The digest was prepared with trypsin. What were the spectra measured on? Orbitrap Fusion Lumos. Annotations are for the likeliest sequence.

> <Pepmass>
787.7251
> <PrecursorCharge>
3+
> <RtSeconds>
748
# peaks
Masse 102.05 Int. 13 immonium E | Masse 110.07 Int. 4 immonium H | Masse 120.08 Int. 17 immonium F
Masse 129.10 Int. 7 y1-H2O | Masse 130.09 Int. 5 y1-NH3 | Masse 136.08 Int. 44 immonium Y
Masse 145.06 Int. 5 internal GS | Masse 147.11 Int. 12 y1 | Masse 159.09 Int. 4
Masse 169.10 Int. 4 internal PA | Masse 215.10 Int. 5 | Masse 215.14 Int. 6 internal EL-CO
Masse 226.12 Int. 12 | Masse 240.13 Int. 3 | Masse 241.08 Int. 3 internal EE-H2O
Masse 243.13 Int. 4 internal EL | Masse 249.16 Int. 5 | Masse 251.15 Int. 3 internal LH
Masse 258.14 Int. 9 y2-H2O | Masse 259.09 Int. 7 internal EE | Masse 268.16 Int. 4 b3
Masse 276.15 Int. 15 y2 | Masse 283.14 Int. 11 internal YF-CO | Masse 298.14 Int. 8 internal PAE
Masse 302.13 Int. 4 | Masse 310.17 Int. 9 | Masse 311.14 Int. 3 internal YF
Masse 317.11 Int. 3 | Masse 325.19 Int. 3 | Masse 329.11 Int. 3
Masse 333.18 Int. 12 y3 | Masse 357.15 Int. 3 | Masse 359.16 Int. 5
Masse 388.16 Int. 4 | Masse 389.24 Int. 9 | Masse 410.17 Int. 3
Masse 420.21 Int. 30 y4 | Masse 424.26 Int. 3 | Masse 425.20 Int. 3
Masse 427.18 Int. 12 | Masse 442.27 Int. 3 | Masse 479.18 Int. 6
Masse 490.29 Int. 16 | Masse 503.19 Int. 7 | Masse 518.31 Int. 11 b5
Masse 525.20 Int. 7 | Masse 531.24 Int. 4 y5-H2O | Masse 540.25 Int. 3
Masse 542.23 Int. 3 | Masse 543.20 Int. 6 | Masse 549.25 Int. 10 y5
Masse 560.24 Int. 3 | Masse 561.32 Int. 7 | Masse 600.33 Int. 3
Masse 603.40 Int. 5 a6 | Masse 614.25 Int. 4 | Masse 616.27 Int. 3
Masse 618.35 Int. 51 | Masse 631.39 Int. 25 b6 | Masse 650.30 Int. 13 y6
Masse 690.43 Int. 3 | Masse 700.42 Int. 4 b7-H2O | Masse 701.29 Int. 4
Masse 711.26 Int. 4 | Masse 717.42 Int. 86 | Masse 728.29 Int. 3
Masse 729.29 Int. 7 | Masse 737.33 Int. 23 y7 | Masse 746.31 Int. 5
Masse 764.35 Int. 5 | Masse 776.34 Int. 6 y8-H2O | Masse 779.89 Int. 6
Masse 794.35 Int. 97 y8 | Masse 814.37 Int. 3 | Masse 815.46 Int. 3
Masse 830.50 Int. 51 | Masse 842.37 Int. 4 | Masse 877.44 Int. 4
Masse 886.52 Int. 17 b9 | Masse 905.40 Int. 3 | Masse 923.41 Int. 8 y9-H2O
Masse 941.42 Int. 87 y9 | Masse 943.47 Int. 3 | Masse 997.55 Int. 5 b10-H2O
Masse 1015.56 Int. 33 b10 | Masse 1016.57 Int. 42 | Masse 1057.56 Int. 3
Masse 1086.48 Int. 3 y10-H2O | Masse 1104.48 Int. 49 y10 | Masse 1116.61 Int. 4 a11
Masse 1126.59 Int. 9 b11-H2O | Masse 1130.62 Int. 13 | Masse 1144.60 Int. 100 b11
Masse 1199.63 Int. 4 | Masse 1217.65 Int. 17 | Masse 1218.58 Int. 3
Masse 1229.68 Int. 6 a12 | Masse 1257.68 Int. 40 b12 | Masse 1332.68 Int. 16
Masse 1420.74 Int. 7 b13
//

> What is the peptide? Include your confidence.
{"GPLLHISPAEELYFGSTESGEK": 0.99}

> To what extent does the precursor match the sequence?
Using the theoretical m/z of 787.7251, one obtains an error of -0.1 ppm.

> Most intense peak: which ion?
What appears at m/z 1144.60 is b11, namely the first 11 residues (GPLLHISPAEE), charge 1+.